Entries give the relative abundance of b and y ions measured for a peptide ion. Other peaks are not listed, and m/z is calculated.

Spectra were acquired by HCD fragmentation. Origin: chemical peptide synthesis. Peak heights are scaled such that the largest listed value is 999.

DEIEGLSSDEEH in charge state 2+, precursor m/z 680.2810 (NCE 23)
```text
156.077;42 "y1+"
245.077;809 "b2+"
285.119;32 "y2+"
358.161;475 "b3+"
414.162;32 "y3+"
487.203;245 "b4+"
501.704;37 "y9++"
529.189;92 "y4+"
544.225;177 "b5+"
558.246;453 "y10++"
616.221;300 "y5+"
657.309;248 "b6+"
703.253;917 "y6+"
744.341;75 "b7+"
816.337;177 "y7+"
831.373;8 "b8+"
873.358;999 "y8+"
1002.401;862 "y9+"
1115.485;180 "y10+"
```

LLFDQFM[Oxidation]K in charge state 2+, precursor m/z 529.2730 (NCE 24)
```text
147.113;30 "y1+"
227.175;395 "b2+"
294.148;25 "y2+"
374.244;19 "b3+"
416.189;169 "y6++"
441.217;33 "y3+"
472.731;63 "y7++"
489.271;13 "b4+"
569.275;53 "y4+"
617.329;7 "b5+"
684.302;158 "y5+"
764.398;4 "b6+"
831.371;999 "y6+"
911.433;12 "b7+"
944.455;103 "y7+"
```

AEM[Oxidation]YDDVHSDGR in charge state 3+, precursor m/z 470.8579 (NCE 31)
```text
175.119;137 "y1+"
201.087;480 "b2+"
232.140;849 "y2+"
286.133;663 "y5++"
335.667;522 "y6++"
347.167;163 "y3+"
348.122;125 "b3+"
393.180;218 "y7++"
434.199;999 "y4+"
450.694;519 "y8++"
532.226;761 "y9++"
571.258;849 "y5+"
605.743;301 "y10++"
670.327;236 "y6+"
785.354;203 "y7+"
900.381;389 "y8+"
1063.444;141 "y9+"
```

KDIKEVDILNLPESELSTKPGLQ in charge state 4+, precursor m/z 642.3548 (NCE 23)
```text
147.076;147 "y1+"
260.160;21 "y2+"
357.213;30 "b3+"
365.708;67 "y7++"
414.235;225 "y4+"
422.250;90 "y8++"
460.270;39 "b12+++"
471.269;50 "b8++"
503.284;57 "b13+++"
527.811;74 "b9++"
530.288;19 "y10++"
532.294;106 "b14+++"
542.330;107 "y5+"
575.309;70 "b15+++"
584.832;196 "b10++"
613.003;42 "b16+++"
641.374;567 "b11++"
642.014;178 "b17+++"
643.377;316 "y6+"
689.901;34 "b12++"
730.409;790 "y7+"
754.422;348 "b13++"
797.938;163 "b14++"
807.448;50 "b22+++"
843.493;218 "y8+"
862.459;999 "b15++"
919.001;105 "b16++"
941.530;22 "b8+"
962.517;15 "b17++"
972.536;21 "y9+"
1013.041;34 "b18++"
1054.614;24 "b9+"
1059.568;27 "y10+"
1168.657;22 "b10+"
1281.741;43 "b11+"
```

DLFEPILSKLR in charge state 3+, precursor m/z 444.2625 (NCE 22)
```text
175.119;6 "y1+"
229.118;200 "b2+"
252.169;2 "y4++"
288.203;6 "y2+"
308.711;7 "y5++"
365.253;7 "y6++"
376.187;15 "b3+"
413.779;760 "y7++"
416.298;9 "y3+"
478.300;125 "y8++"
503.330;38 "y4+"
505.229;5 "b4+"
522.292;1 "b9++"
551.835;999 "y9++"
602.282;2 "b5+"
608.377;5 "y10++"
616.414;49 "y5+"
715.366;1 "b6+"
729.498;12 "y6+"
826.551;115 "y7+"
955.594;2 "y8+"
```